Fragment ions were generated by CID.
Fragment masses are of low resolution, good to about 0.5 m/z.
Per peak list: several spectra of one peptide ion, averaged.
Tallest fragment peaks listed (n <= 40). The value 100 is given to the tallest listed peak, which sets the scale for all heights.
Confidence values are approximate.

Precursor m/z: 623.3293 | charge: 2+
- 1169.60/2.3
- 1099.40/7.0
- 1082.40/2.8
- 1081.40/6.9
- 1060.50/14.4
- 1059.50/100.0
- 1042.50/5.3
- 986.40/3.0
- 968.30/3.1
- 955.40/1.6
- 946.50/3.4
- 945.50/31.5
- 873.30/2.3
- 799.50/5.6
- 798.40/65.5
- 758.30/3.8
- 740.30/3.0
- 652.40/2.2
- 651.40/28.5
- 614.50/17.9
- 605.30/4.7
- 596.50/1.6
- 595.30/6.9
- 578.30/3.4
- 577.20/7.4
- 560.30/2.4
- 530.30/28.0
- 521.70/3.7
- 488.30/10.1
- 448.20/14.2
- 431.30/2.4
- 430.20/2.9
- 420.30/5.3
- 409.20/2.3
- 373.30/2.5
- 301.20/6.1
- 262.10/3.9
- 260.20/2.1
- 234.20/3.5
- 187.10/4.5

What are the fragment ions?
y(2) +LK 260.20 | y(3) +L 373.30 | y(4) +D 488.30 | y(5) +Y 651.40 | y(6) +F 798.40 | y(7) +F 945.50 | y(8) +N 1059.50 | y(8)²⁺ 530.30 | b(2) +SV 187.10 | b(3) +N 301.20 | b(4) +F 448.20 | b(5) +F 595.30 | b(6) +Y 758.30 | b(7) +D 873.30 | b(8) +L 986.40 | b(9) +L 1099.40 | y(8)-NH3 1042.50 | b(4)-H2O 430.20 | b(5)-H2O 577.20 | b(6)-H2O 740.30 | a(4) 420.30 | prec-H2O²⁺ 614.50 | y(5) M+1 652.40 | y(6) M+1 799.50 | y(7) M+1 946.50 | y(8) M+1 1060.50

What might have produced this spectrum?
SVNFFYDLLK (almost certain, 99%)

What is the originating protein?
Large ribosomal subunit protein uL22B (rpl1702, O59794), residues 87 to 96.

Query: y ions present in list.
y2, y3, y4, y5, y6, y7 and y8.

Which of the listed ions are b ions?
b2, b3, b4, b5, b6, b7, b8 and b9.

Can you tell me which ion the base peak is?
That peak, m/z 1059.50, is y(8): the last 8 residues (NFFYDLLK), charge 1+.